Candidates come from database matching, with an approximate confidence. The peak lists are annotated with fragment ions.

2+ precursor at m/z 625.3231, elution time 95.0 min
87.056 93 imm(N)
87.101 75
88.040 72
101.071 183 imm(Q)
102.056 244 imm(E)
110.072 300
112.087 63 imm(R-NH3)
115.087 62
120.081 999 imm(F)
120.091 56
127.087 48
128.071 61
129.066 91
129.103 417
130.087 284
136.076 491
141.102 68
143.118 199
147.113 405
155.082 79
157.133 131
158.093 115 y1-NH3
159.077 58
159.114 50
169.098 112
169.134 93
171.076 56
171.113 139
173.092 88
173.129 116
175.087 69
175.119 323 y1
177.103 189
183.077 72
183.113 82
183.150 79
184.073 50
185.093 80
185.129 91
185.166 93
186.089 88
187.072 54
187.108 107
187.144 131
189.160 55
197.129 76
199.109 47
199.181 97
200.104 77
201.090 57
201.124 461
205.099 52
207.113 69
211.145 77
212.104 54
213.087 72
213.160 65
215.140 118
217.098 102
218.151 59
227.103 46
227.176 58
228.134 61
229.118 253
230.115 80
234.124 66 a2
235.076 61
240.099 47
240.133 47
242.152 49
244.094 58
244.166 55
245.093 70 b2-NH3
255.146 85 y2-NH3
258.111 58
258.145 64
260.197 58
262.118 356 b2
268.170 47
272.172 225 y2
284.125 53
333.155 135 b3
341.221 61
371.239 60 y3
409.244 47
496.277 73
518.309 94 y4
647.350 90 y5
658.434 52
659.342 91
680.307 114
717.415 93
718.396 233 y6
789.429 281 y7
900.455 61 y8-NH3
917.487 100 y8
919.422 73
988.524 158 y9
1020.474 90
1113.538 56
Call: FNAQAAEFVPR
Assignment confidence: very strong
Precursor error: +5.2 ppm | Intensity explained: 33% | Cleavages seen: 9 of 10 | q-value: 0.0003 | From protein: E3 ubiquitin-protein ligase makorin (lep-2, Q9N373) | Protein positions: 94-104 | Species: Caenorhabditis elegans | Measured neutral mass: 1248.632 Da | Stretches of unproven order: F1-N2

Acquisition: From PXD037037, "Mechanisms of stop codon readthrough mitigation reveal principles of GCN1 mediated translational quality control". Species listed for the study: Caenorhabditis elegans and Homo sapiens. For digestion, trypsin was used. Measured on Q Exactive HF (HCD).